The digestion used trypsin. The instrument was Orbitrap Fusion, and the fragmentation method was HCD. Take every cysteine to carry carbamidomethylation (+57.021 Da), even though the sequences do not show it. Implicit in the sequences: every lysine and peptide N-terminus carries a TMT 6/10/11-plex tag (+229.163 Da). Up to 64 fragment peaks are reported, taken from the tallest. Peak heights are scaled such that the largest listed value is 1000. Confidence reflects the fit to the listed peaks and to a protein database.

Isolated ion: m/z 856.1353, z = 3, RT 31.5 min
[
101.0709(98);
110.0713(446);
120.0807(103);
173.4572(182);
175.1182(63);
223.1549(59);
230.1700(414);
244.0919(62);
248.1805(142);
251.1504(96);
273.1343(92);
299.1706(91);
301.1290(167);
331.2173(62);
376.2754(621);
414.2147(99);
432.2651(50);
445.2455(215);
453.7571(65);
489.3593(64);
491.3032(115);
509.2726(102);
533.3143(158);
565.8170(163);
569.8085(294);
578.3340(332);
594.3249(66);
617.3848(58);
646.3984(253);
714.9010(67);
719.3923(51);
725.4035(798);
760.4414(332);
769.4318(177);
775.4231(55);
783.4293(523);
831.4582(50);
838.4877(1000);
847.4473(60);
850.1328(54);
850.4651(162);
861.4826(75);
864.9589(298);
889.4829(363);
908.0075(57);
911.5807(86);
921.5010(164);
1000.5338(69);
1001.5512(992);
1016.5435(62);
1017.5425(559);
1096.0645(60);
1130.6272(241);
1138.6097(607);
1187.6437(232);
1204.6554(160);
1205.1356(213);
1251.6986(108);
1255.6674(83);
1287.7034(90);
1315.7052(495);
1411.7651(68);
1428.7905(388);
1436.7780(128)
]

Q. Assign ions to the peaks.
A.
376.2754 → y1 +K
491.3032 → y2 +D
578.3340 → y3 +S
725.4035 → y4 +F
838.4877 → y5 +I
1001.5512 → y6 +Y
1138.6097 → y7 +H
569.8085 → y7^2
1251.6986 → y8 +I
1436.7780 → y10 +GQ
331.2173 → b1 +T
432.2651 → b2 +T
533.3143 → b3 +T
646.3984 → b4 +L
760.4414 → b5 +N
889.4829 → b6 +E
1017.5425 → b7 +Q
1130.6272 → b8 +L
1187.6437 → b9 +G
1315.7052 → b10 +Q
1428.7905 → b11 +I
783.4293 → b12^2 +H
864.9589 → b13^2 +Y
921.5010 → b14^2 +I
1096.0645 → b17^2 +FSD
1411.7651 → b11-NH3
861.4826 → a6
1287.7034 → a10
850.1328 → precursor-H2O^3
850.4651 → precursor-NH3^3
223.1549 → internal IH-CO
244.0919 → internal NE
251.1504 → internal IH
273.1343 → internal HY-CO
299.1706 → internal QLG
301.1290 → internal HY
414.2147 → internal IHY
101.0709 → imm. Q
110.0713 → imm. H
120.0807 → imm. F
230.1700 → intact tag

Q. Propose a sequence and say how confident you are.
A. TTTLNEQLGQIHYIFSDK
Probability correct: 99%
Other contenders: -

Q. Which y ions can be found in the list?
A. y1, y2, y3, y4, y5, y6, y7, y8 and y10.